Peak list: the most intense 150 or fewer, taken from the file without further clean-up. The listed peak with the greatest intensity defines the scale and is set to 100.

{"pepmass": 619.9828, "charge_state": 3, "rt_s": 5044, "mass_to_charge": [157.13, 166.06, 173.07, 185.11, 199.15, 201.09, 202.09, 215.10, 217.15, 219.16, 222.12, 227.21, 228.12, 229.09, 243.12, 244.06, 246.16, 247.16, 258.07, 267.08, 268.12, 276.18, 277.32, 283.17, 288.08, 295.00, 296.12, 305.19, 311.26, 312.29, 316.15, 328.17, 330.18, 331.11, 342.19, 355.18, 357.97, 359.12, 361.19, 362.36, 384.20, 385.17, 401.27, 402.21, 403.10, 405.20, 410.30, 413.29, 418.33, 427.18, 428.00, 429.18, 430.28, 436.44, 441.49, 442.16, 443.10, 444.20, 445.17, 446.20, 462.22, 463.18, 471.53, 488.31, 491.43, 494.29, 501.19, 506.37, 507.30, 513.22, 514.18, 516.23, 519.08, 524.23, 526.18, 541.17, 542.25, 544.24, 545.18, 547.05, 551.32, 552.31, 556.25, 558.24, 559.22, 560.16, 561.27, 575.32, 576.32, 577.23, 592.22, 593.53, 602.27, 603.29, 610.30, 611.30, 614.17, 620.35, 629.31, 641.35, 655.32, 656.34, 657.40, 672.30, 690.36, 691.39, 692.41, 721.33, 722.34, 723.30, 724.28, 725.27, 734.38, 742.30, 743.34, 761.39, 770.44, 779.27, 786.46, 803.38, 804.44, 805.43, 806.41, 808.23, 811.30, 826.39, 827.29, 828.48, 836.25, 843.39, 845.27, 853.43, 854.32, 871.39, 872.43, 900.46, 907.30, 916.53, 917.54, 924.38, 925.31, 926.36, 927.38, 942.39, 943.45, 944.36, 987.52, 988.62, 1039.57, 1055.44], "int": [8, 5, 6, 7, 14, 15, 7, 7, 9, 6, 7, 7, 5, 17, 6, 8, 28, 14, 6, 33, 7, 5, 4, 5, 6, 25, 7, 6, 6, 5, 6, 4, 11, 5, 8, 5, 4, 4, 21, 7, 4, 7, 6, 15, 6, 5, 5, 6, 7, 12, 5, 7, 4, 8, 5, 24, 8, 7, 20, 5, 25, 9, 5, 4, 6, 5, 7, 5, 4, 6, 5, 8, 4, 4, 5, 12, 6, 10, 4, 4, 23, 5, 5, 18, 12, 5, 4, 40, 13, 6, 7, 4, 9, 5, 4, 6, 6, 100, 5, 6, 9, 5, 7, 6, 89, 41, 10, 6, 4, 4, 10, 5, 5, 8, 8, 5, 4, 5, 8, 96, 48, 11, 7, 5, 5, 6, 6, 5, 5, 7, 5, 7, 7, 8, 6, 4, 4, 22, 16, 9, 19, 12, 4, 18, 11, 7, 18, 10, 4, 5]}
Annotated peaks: 246.16 y_2 | 361.19 y_3 | 462.22 y_4 | 575.32 y_5 | 690.36 y_6 | 803.38 y_7 | 402.21 y_7++ | 916.53 y_8 | 987.52 y_9 | 602.27 y_11++ | 295.00 b_2 | 442.16 b_3 | 541.17 b_4 | 655.32 b_5 | 742.30 b_6 | 871.39 b_7 | 942.39 b_8 | 1055.44 b_9 | 229.09 y_2-NH3 | 445.17 y_4-NH3 | 724.28 b_6-H2O | 924.38 b_8-H2O | 267.08 a_2 | 362.36 y_3 isotope | 443.10 b_3 isotope | 446.20 y_4-NH3 isotope | 463.18 y_4 isotope | 576.32 y_5 isotope | 691.39 y_6 isotope | 804.44 y_7 isotope | 872.43 b_7 isotope | 917.54 y_8 isotope | 943.45 b_8 isotope | 988.62 y_9 isotope
Proposed peptides:
1. MYFVNSEAILDITDVK [0.99]
Mods: none | Chemical formula: C84H132N18O27S | Bond coverage: 13 of 15 | Source protein: Titin (TTN, Q8WZ42) | Protein positions: 4713-4728 | Organism: Homo sapiens | Measured neutral mass: 1856.927 Da | Order not shown by the fragments: M1-Y2, V15-K16

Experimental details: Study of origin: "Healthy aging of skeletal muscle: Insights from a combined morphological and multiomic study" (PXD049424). Material from Homo sapiens was analysed. Recorded for this sample: material: skeletal muscle biopsy; clinical group: healthy (no neuromuscular disorder); extract: whole tissue protein lysate, tryptic digest. Digestion protease: trypsin. Data were collected with HCD fragmentation on Orbitrap Fusion Lumos. Fragment masses are of low resolution, good to about 0.5 m/z.